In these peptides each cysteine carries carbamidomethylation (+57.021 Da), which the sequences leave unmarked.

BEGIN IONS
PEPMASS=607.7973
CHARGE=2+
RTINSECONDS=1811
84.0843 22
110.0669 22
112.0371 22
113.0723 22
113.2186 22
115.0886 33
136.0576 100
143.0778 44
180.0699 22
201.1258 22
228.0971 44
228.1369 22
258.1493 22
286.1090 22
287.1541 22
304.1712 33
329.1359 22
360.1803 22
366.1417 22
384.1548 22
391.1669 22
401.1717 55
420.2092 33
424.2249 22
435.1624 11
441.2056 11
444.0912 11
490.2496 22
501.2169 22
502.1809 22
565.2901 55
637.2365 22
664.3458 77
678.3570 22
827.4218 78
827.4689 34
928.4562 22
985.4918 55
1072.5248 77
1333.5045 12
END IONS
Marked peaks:
y2 304.1712
y4 565.2901
y5 664.3458
y6 827.4218
y7 928.4562
y8 985.4918
y9 1072.5248
b2 143.0778
y3-NH3 401.1717
a2 115.0886
int FNE 391.1669
Top candidate: AASGTYVFNER, 99%
Formula: C53H79N15O18; Theoretical neutral mass: 1213.5728 Da; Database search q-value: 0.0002; Observed mass: 1213.580 Da; Residues whose order the peaks leave open: F8-N9, E10-R11

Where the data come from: Proteolysis was carried out with trypsin.